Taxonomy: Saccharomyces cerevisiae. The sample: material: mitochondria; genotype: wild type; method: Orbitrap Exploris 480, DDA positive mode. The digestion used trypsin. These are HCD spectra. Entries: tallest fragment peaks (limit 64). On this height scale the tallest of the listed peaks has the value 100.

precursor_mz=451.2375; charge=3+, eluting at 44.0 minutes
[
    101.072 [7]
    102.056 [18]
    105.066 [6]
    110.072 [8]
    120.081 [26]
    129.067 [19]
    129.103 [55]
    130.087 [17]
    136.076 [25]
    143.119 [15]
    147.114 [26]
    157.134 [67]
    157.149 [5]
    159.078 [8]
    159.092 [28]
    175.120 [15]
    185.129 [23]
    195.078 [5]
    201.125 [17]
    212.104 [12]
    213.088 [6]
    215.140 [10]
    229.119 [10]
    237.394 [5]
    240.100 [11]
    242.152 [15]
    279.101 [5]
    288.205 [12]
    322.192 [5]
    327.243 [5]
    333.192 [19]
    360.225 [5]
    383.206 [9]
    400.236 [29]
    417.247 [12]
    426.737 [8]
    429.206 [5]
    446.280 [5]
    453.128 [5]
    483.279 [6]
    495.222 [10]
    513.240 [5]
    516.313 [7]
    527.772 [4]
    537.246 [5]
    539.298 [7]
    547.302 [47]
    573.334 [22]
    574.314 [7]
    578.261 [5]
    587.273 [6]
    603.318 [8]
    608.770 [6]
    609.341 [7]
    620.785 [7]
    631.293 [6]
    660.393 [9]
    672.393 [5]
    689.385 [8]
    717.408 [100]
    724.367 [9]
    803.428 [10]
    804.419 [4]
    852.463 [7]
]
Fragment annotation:
- 147.114: y1 +K
- 333.192: y2 +W
- 446.280: y3 +L
- 609.341: y4 +Y
- 724.367: y5 +D
- 852.463: y6 +K
- 426.737: y6^2
- 483.279: y7^2 +I
- 129.103: y1-H2O
- 130.087: y1-NH3
- 603.318: y9-NH3^2
- 240.100: b2-H2O
- 102.056: a1
- 578.261: internal DYLW
- 101.072: immonium Q
- 136.076: immonium Y
- 159.092: immonium W
Assignment: EQEIKDYLWK, 0.99
Formula: C63H94N14O19
Mass error: +6.4 ppm
Explained intensity: 29%
Backbone bonds with an ion: 7 of 9
Taxon: Saccharomyces cerevisiae
Order taken from the database: E1-E3